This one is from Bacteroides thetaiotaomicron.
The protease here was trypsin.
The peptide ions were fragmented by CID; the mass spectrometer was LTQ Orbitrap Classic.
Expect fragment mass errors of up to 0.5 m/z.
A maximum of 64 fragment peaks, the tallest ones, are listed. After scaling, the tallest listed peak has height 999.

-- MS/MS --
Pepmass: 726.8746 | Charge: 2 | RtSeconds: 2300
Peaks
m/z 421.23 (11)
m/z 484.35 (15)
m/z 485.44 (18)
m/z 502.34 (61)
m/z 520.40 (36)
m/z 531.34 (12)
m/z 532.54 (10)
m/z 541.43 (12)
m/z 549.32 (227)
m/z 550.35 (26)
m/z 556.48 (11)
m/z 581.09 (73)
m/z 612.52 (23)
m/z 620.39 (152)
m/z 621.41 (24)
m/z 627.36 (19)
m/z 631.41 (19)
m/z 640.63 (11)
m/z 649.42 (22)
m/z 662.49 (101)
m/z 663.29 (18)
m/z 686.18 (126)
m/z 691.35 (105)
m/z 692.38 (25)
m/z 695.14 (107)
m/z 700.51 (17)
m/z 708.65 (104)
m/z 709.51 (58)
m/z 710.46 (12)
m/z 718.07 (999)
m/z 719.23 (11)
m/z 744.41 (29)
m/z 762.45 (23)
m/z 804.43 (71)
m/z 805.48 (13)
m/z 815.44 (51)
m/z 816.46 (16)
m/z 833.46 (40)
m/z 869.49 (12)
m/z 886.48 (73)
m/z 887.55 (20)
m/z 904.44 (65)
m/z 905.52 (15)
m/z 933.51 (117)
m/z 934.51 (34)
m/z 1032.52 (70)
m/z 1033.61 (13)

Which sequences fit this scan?
EYKVELAAPGM[+15.9949]TK
Conf.: confident

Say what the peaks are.
502.34 b4-H2O+; 520.40 b4+; 549.32 y5+; 550.35 y5+ M+1; 581.09 y11++; 620.39 y6+; 649.42 b5+; 662.49 y12++; 691.35 y7+; 692.38 y7+ M+1; 718.07 parent-H2O++; 744.41 b6-H2O+; 762.45 b6+; 804.43 y8+; 815.44 b7-H2O+; 833.46 b7+; 886.48 b8-H2O+; 904.44 b8+; 905.52 b8+ M+1; 933.51 y9+; 934.51 y9+ M+1; 1032.52 y10+; 1033.61 y10+ M+1

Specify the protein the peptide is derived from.
Heat shock protein Hsp20 (ERS852557_02001, A0A174RZ40), residues 42 to 54 (shared; other genes: 2).

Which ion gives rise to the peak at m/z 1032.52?
Ion: y10+. m/z: 1032.52. Corresponds to the last 10 residues (VELAAPGMTK), charge 1+.

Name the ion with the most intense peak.
It is parent-H2O++ at m/z 718.07: the whole peptide after loss of water.

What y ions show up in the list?
y5, y6, y7, y8, y9, y10, y11 and y12.